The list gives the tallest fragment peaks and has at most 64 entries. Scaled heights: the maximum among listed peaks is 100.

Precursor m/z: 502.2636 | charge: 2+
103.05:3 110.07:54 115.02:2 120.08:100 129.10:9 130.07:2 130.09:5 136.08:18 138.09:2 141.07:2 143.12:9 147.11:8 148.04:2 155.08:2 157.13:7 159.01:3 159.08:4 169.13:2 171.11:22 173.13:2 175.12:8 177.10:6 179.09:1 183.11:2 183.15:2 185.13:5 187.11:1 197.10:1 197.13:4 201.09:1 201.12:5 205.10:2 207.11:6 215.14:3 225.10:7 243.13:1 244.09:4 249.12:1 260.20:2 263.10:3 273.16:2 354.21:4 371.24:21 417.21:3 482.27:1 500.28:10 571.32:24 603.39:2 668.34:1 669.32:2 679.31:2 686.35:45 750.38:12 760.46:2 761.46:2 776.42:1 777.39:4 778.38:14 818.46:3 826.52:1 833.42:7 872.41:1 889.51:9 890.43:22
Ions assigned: 175.12 [y1], 371.24 [y3], 500.28 [y4], 571.32 [y5], 686.35 [y6], 833.42 [y7], 417.21 [y7++], 890.43 [y8], 171.11 [b2], 354.21 [y3-NH3], 482.27 [y4-H2O], 668.34 [y6-H2O], 669.32 [y6-NH3], 143.12 [a2], 169.13 [internal PV-CO], 177.10 [internal GF-CO], 197.13 [internal PV], 201.09 [internal AE], 205.10 [internal GF], 263.10 [internal FN(+0.98)], 120.08 [Imm-F]
Putative IDs:
1. LGFN(+0.98)AEPVR (confidence 0.99)
Modifications: deamidation on N4
Precursor mass error: -0.8 ppm
Share of listed intensity explained: 57%
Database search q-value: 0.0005
Species: Bacillus subtilis
Neutral mass: 1002.513 Da

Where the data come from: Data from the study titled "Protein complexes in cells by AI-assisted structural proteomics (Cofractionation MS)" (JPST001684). Sample organism: Bacillus subtilis subsp. subtilis str. 168. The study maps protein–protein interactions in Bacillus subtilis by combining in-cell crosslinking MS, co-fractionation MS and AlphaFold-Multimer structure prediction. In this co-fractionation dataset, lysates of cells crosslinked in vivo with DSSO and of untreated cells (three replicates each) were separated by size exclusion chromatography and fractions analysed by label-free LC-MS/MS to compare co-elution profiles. Recorded for this sample: strain: 168. Protease: trypsin. Spectrometer: Q Exactive.